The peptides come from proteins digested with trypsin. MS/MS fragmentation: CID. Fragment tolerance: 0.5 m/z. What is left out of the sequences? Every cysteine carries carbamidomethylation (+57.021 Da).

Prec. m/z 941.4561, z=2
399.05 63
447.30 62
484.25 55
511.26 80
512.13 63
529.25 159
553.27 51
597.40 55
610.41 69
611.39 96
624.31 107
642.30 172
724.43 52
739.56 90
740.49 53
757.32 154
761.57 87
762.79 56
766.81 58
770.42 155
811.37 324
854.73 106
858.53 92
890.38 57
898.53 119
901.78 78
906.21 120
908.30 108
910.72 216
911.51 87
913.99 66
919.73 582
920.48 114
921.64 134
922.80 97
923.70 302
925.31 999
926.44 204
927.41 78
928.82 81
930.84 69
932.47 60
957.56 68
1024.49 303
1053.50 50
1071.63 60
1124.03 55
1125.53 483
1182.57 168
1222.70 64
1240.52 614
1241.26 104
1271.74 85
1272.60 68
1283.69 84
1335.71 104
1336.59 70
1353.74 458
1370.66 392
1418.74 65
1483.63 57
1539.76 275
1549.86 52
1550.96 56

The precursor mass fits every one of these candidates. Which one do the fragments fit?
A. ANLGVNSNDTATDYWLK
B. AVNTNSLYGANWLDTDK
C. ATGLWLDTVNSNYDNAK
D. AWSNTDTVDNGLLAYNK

Candidate C.

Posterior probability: 99%
Fragment assignments: y8 925.31 | y11 1240.52 | y10 1125.53 | y12 1353.74 | y7 811.37 | y9 1024.49 | y13 1539.76 | y8 iso1 926.44 | b6 642.30 | b5 529.25 | y13++ 770.42 | b7 757.32 | y16++ 906.21 | y8-NH3 908.30 | b6-H2O 624.31 | y12-H2O 1335.71 | b8 858.53 | y13-H2O++ 761.57 | b5-H2O 511.26 | y5 610.41 | b12 1272.60 | b9 957.56 | b13-NH3 1418.74 | y4 447.30 | parent-H2O++ 932.47 | b10 1071.63 | y6 724.43 | b10-H2O 1053.50